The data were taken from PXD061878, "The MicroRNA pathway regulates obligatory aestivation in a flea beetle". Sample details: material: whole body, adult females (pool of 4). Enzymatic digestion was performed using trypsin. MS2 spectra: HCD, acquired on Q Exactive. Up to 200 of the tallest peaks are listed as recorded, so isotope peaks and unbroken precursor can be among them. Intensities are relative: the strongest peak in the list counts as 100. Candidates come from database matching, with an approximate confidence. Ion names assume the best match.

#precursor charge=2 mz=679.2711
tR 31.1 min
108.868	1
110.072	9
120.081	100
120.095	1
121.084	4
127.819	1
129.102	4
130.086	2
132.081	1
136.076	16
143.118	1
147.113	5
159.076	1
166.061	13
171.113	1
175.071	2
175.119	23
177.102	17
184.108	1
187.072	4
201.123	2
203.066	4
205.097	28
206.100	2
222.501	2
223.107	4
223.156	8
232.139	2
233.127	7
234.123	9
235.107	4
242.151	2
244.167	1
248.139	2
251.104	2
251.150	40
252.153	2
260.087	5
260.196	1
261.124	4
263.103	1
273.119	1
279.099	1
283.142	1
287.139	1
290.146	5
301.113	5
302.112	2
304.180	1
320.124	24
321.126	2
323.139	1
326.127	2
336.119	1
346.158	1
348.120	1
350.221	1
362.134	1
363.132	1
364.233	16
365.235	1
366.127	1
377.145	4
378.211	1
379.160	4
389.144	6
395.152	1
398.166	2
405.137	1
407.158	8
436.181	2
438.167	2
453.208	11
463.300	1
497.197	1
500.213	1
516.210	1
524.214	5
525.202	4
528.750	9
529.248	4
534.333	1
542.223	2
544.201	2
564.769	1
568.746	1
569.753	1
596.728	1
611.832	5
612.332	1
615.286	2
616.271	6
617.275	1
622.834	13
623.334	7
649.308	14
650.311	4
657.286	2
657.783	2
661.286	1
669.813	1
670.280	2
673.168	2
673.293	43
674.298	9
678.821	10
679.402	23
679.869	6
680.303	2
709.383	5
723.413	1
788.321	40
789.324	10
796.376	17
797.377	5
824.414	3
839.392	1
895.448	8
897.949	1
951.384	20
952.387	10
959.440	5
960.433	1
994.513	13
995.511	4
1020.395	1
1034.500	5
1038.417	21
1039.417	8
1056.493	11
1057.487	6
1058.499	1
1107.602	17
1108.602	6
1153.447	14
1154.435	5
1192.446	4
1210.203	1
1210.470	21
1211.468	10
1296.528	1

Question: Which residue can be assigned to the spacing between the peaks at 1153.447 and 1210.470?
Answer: They sit 57.023 apart, and that matches glycine (G) (residue mass 57.021).

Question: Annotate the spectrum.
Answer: y1 175.119 | y2 290.146 | y3 453.208 | y4 616.271 | y5 673.293 | y6 788.321 | y7 951.384 | y8 1038.417 | y9 1153.447 | y10 1210.470 | b2 205.097 | b3 320.124 | b4 407.158 | y2-NH3 273.119 | y3-NH3 436.181 | y10-H2O 1192.446 | y10-H2O++ 596.728 | b3-H2O 302.112 | b4-H2O 389.144 | a2 177.102 | a4 379.160 | int. DS-CO 175.071 | int. DS 203.066 | int. SY-CO 223.107 | int. SY 251.104 | int. GDS 260.087 | int. YD 279.099 | int. YDG 336.119 | int. DSY-H2O 348.120 | int. DSY 366.127 | immonium F 120.081 | immonium Y 136.076 | immonium F 13C 121.084 | b2 13C 206.100 | b3 13C 321.126 | y4 13C 617.275 | y5 13C 674.298 | y6 13C 789.324 | y7 13C 952.387 | y8 13C 1039.417 | y10 13C 1211.468

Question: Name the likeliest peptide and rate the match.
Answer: FGDSYDGYYDR
How sure: 0.99

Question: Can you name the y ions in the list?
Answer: y1, y2, y3, y4, y5, y6, y7, y8, y9 and y10.

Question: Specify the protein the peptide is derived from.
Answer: RNA-binding protein lark (PSYICH_LOCUS10622, A0A9P0GBQ2), residues 227 to 237.

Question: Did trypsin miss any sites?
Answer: No.